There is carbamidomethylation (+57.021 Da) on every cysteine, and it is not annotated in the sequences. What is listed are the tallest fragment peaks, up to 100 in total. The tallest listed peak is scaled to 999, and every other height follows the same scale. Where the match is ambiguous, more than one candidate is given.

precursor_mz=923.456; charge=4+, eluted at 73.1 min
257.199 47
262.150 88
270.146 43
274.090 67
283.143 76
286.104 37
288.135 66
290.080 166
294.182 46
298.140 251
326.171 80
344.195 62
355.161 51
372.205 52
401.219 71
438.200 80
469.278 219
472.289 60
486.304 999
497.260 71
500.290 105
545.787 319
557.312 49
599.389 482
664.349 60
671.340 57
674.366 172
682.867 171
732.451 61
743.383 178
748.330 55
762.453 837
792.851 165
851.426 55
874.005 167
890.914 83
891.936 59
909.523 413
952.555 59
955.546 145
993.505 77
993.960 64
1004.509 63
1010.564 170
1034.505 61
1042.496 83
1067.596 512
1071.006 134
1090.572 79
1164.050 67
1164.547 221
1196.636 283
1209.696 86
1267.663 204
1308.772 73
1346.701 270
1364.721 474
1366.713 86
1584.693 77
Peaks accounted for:
* 486.304 = y4
* 599.389 = y5
* 762.453 = y6
* 909.523 = y7
* 1010.564 = y8
* 1067.596 = y9
* 1196.636 = y10
* 1267.663 = y11
* 1364.721 = y12
* 682.867 = y12(2+)
* 257.199 = b2
* 1584.693 = b12
* 792.851 = b12(2+)
* 890.914 = b14(2+)
* 1042.496 = b17(2+)
* 1071.006 = b18(2+)
* 1164.050 = b19(2+)
* 469.278 = y4-NH3
* 1346.701 = y12-H2O
* 1164.547 = b9-H2O
* 298.140 = PAE internal
* 344.195 = PVF internal
* 355.161 = PAEG internal
* 401.219 = PVFG internal
* 500.290 = PVFGV internal
* 557.312 = PVFGVG internal
Match: KKPWM(ox)TFCSSEWPVFGVGWPAEGTFYLPTIR (0.90)
Modified residues: oxidation on M5
Elemental formula: C176H248N40O44S2
Calculated mass: 3689.7840 Da
Bond coverage: 14 of 30
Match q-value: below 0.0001
Measured neutral mass: 3689.795 Da
Order not fixed by the main ion series: P3-W12, P13-V14, F15-V17, P28-R31

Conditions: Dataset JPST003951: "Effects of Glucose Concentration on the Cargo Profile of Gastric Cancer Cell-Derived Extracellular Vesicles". This one is from Mus musculus. Protein digestion was performed with trypsin. Measurements were performed with Q Exactive as the instrument.